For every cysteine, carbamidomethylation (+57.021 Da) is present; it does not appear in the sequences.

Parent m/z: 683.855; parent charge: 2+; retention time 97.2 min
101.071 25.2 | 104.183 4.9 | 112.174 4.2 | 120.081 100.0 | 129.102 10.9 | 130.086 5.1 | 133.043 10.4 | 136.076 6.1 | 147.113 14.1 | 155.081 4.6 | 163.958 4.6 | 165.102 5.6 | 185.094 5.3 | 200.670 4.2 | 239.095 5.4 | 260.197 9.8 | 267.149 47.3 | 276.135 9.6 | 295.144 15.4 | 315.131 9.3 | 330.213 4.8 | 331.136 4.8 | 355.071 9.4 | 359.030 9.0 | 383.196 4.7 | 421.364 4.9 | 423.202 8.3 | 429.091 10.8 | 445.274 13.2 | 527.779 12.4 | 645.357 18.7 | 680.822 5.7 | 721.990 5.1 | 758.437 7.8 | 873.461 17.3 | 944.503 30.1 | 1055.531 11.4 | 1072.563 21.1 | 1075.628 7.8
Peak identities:
101.07	Q immonium
120.08	F immonium
129.10	y1-H2O
130.09	y1-NH3
147.11	y1
260.20	y2
267.15	a2
276.14	int. FQ
295.14	b2
315.13	int. QAD
423.20	b3
445.27	y4
527.78	y10-H2O++
645.36	y6
758.44	y7
873.46	y8
944.50	y9
1055.53	y10-NH3
1072.56	y10
Peptide: FFQADIAENALK (very high, 99%)
Elemental formula: C63H95N15O19
Calculated monoisotopic mass: 1365.6929 Da
Intensity explained: 76%
Backbone bonds with an ion: 8 of 11
Protein's organism: Homo sapiens
Measured neutral mass: 1365.695 Da
Order taken from the database: A7-E8, N9-A10

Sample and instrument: This sample is of Homo sapiens origin. Sample details: material: cell line lysate, R-catcher-enriched proteins; treatment: R-catcher pull-down (N-terminal arginylation binder); extract: whole-protein tryptic digest, high-pH RPLC fractionated; fraction: high-pH fraction 11. Proteins were digested with trypsin. Data were collected with HCD fragmentation on Q Exactive.